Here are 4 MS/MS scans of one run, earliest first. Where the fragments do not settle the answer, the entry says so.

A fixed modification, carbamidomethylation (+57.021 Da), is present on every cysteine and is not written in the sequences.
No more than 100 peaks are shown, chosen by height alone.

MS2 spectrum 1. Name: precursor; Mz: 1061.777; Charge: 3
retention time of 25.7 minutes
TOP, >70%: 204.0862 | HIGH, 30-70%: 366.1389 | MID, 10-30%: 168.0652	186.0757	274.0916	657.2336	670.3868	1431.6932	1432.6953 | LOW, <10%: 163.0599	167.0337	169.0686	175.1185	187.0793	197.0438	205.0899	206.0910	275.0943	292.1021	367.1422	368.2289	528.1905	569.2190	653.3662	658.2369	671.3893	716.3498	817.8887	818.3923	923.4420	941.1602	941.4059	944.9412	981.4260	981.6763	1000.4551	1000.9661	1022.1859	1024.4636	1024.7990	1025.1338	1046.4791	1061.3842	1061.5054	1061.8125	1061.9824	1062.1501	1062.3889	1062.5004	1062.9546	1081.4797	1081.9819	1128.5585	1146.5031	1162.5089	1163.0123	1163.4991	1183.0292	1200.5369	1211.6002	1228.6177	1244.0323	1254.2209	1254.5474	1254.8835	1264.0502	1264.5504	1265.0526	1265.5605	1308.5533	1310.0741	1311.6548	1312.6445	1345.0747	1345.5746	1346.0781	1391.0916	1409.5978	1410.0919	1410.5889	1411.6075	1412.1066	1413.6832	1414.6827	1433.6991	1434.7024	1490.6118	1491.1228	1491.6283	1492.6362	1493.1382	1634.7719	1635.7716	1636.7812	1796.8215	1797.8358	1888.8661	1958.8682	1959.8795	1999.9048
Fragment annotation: 168.0652 [ox HexNAc-2H2O] | 169.0686 [ox HexNAc-2H2O isotope] | 175.1185 [y1] | 186.0757 [ox HexNAc-H2O] | 187.0793 [ox HexNAc-H2O isotope] | 204.0862 [ox HexNAc] | 205.0899 [ox HexNAc isotope] | 206.0910 [ox HexNAc 2nd isotope] | 274.0916 [ox NeuAc-H2O] | 275.0943 [ox NeuAc-H2O isotope] | 292.1021 [ox NeuAc] | 366.1389 [ox HexHexNAc] | 367.1422 [ox HexHexNAc isotope] | 528.1905 [ox Hex2HexNAc] | 653.3662 [y6-NH3] | 657.2336 [ox HexHexNAcNeuAc] | 658.2369 [ox HexHexNAcNeuAc isotope] | 670.3868 [y6] | 671.3893 [y6 isotope] | 716.3498 [Y1++] | 1431.6932 [Y1] | 1432.6953 [Y1 isotope] | 1433.6991 [Y1 2nd isotope] | 1434.7024 [Y1 3rd isotope] | 1634.7719 [Y2] | 1635.7716 [Y2 isotope] | 1636.7812 [Y2 2nd isotope] | 1796.8215 [Y3] | 1797.8358 [Y3 isotope] | 1958.8682 [Y4] | 1959.8795 [Y4 isotope]
Matches:
1. EN[Glycan:HexNAc5Hex4NeuAc1]ISDPTSPLR (prob. 90%)

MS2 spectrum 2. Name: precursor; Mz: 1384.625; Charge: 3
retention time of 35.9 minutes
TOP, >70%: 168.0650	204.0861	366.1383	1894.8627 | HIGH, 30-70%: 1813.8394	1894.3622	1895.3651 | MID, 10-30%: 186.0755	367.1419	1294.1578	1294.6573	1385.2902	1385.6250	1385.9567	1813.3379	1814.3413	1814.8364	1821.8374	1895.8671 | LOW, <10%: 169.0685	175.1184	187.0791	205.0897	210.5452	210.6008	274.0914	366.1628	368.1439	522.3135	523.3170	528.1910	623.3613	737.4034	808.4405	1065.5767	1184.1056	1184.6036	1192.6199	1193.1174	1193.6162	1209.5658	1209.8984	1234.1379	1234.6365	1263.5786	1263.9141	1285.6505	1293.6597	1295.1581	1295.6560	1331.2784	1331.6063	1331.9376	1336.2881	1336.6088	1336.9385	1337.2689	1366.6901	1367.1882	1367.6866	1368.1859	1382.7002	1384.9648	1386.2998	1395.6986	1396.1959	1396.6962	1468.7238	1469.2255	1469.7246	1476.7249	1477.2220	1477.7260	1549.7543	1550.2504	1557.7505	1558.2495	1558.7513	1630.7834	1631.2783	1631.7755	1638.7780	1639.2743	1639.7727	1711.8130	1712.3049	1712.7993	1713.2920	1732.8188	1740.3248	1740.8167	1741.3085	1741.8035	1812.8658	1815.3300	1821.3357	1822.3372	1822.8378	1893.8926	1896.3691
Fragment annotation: 168.0650 [ox HexNAc-2H2O] | 169.0685 [ox HexNAc-2H2O isotope] | 175.1184 [y1] | 186.0755 [ox HexNAc-H2O] | 187.0791 [ox HexNAc-H2O isotope] | 204.0861 [ox HexNAc] | 205.0897 [ox HexNAc isotope] | 366.1383 [ox HexHexNAc] | 367.1419 [ox HexHexNAc isotope] | 368.1439 [ox HexHexNAc 2nd isotope] | 522.3135 [y4] | 523.3170 [y4 isotope] | 528.1910 [ox Hex2HexNAc] | 623.3613 [y5] | 737.4034 [y6] | 808.4405 [y7] | 1065.5767 [y10] | 1293.6597 [Y1++] | 1366.6901 [Y1+Fuc++] | 1367.1882 [Y1+Fuc++ isotope] | 1367.6866 [Y1+Fuc++ 2nd isotope] | 1368.1859 [Y1+Fuc++ 3rd isotope]
Matches:
1. LGLSFNSISAVDN[Glycan:HexNAc4Hex5Fuc1]GSLANTPHLR (prob. 90%)

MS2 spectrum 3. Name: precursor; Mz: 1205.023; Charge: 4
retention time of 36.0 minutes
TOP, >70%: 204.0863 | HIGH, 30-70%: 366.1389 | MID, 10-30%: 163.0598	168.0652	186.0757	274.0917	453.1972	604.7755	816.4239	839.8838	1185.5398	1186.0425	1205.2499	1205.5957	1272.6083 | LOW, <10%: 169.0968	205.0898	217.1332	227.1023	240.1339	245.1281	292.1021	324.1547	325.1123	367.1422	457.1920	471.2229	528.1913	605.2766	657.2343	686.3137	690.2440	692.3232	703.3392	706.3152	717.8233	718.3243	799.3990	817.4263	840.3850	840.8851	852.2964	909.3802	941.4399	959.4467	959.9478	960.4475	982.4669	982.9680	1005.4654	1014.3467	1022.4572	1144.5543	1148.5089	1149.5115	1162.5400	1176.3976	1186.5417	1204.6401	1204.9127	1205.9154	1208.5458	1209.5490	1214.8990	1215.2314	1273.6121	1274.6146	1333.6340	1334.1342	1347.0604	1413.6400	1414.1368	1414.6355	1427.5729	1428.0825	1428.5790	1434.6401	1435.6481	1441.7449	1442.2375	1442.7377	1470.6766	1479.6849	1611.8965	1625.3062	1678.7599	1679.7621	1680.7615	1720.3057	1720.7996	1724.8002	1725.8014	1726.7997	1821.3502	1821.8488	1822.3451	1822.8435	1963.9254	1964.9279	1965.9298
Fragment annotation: nothing assigned
Matches: no reliable match

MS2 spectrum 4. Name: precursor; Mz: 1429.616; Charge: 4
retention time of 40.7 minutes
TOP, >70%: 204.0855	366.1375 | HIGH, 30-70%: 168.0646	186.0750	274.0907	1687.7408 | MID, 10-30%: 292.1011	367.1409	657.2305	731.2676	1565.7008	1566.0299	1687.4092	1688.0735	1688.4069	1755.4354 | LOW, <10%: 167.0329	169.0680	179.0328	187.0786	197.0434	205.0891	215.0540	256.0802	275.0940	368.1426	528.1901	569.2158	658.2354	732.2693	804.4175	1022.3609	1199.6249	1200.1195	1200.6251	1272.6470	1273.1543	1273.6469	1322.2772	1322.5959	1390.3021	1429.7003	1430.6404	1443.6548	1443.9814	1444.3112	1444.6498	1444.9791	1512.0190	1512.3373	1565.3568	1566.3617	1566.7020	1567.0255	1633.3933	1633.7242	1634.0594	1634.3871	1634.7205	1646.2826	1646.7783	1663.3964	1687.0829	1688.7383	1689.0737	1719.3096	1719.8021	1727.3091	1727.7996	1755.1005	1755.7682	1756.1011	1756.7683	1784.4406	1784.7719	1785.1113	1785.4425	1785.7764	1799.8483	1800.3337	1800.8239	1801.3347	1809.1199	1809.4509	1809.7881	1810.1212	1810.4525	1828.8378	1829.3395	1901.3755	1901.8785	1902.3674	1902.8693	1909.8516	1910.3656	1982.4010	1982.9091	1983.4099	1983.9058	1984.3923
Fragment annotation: 168.0646 [ox HexNAc-2H2O] | 169.0680 [ox HexNAc-2H2O isotope] | 186.0750 [ox HexNAc-H2O] | 187.0786 [ox HexNAc-H2O isotope] | 204.0855 [ox HexNAc] | 205.0891 [ox HexNAc isotope] | 274.0907 [ox NeuAc-H2O] | 275.0940 [ox NeuAc-H2O isotope] | 292.1011 [ox NeuAc] | 366.1375 [ox HexHexNAc] | 367.1409 [ox HexHexNAc isotope] | 368.1426 [ox HexHexNAc 2nd isotope] | 528.1901 [ox Hex2HexNAc] | 657.2305 [ox HexHexNAcNeuAc] | 658.2354 [ox HexHexNAcNeuAc isotope] | 804.4175 [y6] | 1199.6249 [Y1++] | 1200.1195 [Y1++ isotope] | 1200.6251 [Y1++ 2nd isotope] | 1272.6470 [Y1+Fuc++] | 1273.1543 [Y1+Fuc++ isotope] | 1273.6469 [Y1+Fuc++ 2nd isotope]
Matches:
1. LGSFEGLVNLTFIHLQHNR carrying about 3518 Da of N-glycan of unsettled composition, taking the precursor as the M+2 isotope peak (prob. 90%)

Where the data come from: Enzyme used for proteolysis: trypsin. The peptide ions were fragmented by HCD.